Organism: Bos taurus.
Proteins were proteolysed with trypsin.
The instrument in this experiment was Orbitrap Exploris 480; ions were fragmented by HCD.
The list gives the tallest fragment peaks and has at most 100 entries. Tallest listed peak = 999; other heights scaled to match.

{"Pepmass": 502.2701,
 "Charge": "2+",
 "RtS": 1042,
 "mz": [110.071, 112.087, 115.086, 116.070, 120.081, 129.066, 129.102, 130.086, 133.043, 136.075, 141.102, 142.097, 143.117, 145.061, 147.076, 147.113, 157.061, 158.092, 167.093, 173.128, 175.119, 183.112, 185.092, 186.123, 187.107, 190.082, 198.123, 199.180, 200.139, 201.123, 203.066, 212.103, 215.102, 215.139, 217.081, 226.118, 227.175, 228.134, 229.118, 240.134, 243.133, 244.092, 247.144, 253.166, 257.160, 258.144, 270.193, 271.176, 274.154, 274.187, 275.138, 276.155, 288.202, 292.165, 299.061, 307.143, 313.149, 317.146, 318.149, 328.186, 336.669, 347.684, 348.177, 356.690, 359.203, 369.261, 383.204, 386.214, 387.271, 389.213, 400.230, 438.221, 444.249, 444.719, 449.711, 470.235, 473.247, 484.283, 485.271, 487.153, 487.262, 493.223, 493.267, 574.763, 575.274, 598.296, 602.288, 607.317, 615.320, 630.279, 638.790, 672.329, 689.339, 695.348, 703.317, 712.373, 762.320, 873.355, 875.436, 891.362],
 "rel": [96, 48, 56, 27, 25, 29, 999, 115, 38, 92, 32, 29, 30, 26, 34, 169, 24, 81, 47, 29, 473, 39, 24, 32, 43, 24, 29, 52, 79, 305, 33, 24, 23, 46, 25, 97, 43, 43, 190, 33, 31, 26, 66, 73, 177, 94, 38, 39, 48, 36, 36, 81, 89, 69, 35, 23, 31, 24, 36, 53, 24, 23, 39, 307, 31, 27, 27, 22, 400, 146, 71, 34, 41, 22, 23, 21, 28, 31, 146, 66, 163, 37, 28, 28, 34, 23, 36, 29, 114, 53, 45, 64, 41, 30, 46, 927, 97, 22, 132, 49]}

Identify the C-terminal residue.
Arginine, symbol R.

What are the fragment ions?
112.087 immonium R-17 | 136.075 immonium Y | 158.092 y1-17 | 175.119 y1 | 226.118 internal-PGA | 274.154 b2-18 | 275.138 b2-17 | 292.165 b2 | 313.149 internal-PQS | 347.684 y7-18^2+ | 348.177 y7-17^2+ | 356.690 y7^2+ | 383.204 y4-17 | 389.213 b3 | 400.230 y4 | 438.221 y8^2+ | 470.235 y5-17 | 487.262 y5 | 493.267 precursor-18^2+ | 598.296 y6-17 | 615.320 y6 | 695.348 y7-17 | 712.373 y7 | 875.436 y8

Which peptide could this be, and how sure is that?
KYPQSPGAR
ID confidence: high

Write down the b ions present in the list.
b2 and b3.

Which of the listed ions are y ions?
y1, y4, y5, y6, y7 and y8.

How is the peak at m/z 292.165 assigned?
The peak at m/z 292.165 is assigned to b2, which represents the first 2 residues (KY), charge 1+.